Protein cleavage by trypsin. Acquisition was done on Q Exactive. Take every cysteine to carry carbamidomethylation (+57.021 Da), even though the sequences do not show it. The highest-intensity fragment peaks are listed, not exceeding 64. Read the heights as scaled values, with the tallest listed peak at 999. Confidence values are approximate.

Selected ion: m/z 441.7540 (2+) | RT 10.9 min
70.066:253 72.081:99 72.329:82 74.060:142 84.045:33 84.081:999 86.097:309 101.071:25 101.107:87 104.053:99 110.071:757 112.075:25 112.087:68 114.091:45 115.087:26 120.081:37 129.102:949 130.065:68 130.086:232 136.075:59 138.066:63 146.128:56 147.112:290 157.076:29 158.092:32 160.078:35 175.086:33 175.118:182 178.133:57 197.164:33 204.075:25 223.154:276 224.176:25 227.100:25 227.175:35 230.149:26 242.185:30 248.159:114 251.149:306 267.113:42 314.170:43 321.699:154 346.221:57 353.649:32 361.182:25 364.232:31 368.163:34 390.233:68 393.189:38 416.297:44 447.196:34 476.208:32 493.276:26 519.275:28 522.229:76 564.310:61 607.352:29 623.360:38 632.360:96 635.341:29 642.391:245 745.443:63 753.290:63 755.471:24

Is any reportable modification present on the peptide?
No.

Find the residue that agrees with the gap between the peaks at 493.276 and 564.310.
Observed difference: 71.034. Matching residue: alanine (A). Residue mass: 71.037.

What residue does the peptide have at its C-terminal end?
Lysine, K.

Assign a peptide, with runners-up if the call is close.
HLLEAATK, probability 99%

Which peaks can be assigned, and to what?
- y1, 147.11
- y2, 248.16
- y4, 390.23
- y5, 519.28
- y6, 632.36
- y7, 745.44
- b2, 251.15
- b3, 364.23
- b4, 493.28
- b5, 564.31
- b6, 635.34
- y1-H2O, 129.10
- y1-NH3, 130.09
- y2-H2O, 230.15
- b3-H2O, 346.22
- a2, 223.15
- a6, 607.35
- LEA internal, 314.17
- immonium T, 74.06
- immonium E-H2O, 84.05
- immonium K-NH3, 84.08
- immonium L/I, 86.10
- immonium K, 101.11
- immonium H, 110.07

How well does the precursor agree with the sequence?
Computed m/z 441.7558, giving -4.1 ppm error.

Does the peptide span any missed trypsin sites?
Missed cleavages: none.